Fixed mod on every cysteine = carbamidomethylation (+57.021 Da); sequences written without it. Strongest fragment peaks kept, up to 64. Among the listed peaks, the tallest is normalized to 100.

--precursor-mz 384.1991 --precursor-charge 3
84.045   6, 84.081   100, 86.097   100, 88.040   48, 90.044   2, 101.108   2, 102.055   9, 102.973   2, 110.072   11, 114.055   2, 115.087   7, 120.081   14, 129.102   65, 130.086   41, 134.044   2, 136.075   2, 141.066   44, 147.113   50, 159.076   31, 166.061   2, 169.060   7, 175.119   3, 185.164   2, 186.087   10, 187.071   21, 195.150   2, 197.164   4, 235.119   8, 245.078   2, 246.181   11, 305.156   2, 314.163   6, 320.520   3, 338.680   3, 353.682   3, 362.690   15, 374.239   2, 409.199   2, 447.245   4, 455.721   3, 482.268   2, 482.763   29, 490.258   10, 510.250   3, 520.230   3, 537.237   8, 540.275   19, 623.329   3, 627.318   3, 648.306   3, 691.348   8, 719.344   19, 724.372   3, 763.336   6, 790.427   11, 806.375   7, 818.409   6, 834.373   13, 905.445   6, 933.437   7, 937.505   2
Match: ADADRFTGAVK (99%)
Precursor mass error: -2.1 ppm; Matched intensity: 56%; Bond coverage: 7 of 10; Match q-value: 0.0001; Source protein: Sulfate/thiosulfate import ATP-binding protein CysA (cysA, Q9A7X1); Measured neutral mass: 1149.575 Da; Order taken from the database: D4-T7
Assigned peaks:
147.113  y1
246.181  y2
374.239  y4
447.245  y8^2
482.763  y9^2
540.275  y10^2
187.071  b2
834.373  b8
129.102  y1-H2O
130.086  y1-NH3
169.060  b2-H2O
159.076  a2
806.375  a8
84.081  immonium K-NH3
88.040  immonium D
101.108  immonium K
120.081  immonium F

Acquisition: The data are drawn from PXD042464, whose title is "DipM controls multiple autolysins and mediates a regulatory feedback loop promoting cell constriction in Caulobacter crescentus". Taxon: Caulobacter vibrioides. Sample details: strain: NA1000 derivative; material: cells; extract: anti-FLAG co-immunoprecipitation after formaldehyde crosslinking. The digest was prepared with trypsin. Which instrument and fragmentation? Q Exactive Plus and HCD.